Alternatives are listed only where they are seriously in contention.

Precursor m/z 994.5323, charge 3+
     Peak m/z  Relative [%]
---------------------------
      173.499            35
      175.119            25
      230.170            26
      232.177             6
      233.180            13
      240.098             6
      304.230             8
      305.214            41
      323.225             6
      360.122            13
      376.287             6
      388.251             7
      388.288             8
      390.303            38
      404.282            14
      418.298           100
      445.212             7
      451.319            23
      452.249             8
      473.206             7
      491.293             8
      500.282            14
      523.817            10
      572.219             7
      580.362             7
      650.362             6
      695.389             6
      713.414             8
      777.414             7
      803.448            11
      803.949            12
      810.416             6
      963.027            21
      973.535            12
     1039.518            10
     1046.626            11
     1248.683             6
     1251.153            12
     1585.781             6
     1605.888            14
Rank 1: (+304.21)-IPM(+15.99)DITEQQPFLSDNK(+304.21)PLDR
Match probability: 90%
Also possible: none
Modified residues: a TMTpro tag on the N-terminus, oxidation on M3 and a TMTpro tag on K16
Elemental formula: C119[13C]14H215N29[15N]4O41S
Monoisotopic mass: 2980.5825 Da
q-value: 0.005
Taxon: Rattus norvegicus
Fragment matches: b1 (418.30), intact tag (305.21), a1 (390.30), y1 (175.12), y11 (1605.89), y4 (500.28), internal PM(+15.99)D (360.12), y11 2+ 13C (803.95), b6-H2O (973.54), y11 2+ (803.45), y6 (1046.63), y6 2+ (523.82), b4-CH4SO (713.41), b4 (777.41), internal PM(+15.99)DI (473.21), y8 (1248.68)

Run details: Sample organism: Rattus norvegicus. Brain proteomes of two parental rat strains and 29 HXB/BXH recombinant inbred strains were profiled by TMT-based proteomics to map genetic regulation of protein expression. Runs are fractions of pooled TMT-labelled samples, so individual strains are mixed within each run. Digest: trypsin. Spectra from Orbitrap Fusion, fragmentation method HCD.